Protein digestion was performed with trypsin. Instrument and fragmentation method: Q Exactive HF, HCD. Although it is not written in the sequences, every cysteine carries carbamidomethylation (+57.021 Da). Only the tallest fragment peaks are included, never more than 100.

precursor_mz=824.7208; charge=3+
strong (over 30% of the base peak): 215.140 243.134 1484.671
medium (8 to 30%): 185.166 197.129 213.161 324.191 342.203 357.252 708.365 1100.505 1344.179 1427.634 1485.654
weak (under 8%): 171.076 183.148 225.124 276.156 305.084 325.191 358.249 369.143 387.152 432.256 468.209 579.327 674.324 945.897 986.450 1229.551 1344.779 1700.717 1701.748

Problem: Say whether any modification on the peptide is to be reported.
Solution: None to report.

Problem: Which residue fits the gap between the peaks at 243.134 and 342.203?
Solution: Gap of 99.069 observed, consistent with residue mass 99.068 for valine (V).

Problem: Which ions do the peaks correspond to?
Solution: y2 (276.156), y3 (432.256), y4 (579.327), y5 (708.365), y7 (986.450), y8 (1100.505), y9 (1229.551), y11 (1427.634), y12 (1484.671), y14 (1700.717), b2 (243.134), b3 (342.203), b2-18 (225.124), b3-18 (324.191), a2 (215.140), int IV-28 (185.166), int IV (213.161)

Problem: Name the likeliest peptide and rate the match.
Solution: EIVIESTSEGPTENYDEFREK (prob. 0.99)

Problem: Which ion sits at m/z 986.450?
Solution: m/z 986.450 represents y7, namely the last 7 residues (YDEFREK), charge 1+.

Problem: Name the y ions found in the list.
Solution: y2, y3, y4, y5, y7, y8, y9, y11, y12 and y14.

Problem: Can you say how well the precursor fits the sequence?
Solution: The calculated value is m/z 824.7186, and the resulting error is +2.7 ppm.

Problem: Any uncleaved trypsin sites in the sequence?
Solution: Number missed: 1, directly after R19.